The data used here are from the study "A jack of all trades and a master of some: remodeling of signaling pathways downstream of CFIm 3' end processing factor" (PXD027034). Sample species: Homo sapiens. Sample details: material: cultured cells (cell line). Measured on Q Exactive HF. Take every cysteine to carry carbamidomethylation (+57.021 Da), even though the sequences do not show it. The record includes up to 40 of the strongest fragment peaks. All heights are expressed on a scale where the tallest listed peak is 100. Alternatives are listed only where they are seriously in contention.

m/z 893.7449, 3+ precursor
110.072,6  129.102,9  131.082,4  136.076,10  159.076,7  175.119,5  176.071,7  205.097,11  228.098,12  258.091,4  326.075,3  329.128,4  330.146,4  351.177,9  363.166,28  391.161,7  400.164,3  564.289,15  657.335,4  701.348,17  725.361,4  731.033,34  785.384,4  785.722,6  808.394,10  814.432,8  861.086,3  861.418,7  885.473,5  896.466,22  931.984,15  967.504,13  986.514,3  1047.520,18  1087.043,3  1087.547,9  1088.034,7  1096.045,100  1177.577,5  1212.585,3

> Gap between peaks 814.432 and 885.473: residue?
The interval measures 71.041 and matches alanine (A), residue mass 71.037.

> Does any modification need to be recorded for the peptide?
The answer is yes: phosphorylation on S3.

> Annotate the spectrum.
imm(H) (110.072), a2 (131.082), imm(Y) (136.076), b2 (159.076), y1 (175.119), int. GF (205.097), b3-98 (228.098), int. PC (258.091), b3 (326.075), int. PCA (329.128), y6(2+) (351.177), b4-98 (391.161), int. PCAA (400.164), y5 (564.289), y12(2+) (657.335), y6 (701.348), y22(3+) (785.384), y22(3+)+i (785.722), y7 (814.432), precursor-98(3+) (861.086), precursor-98(3+)+i (861.418), y8 (885.473), y17(2+) (896.466), y18(2+) (931.984), y19(2+) (967.504), y9 (986.514), y20(2+) (1047.520), y21-18(2+) (1087.043), y21(2+) (1096.045), y22(2+) (1177.577)

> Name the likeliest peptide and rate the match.
SAS[Phospho]YPCAAPRPGAPETTALHGGFQR [fairly confident]; or S[Phospho]ASYPCAAPRPGAPETTALHGGFQR [doubtful]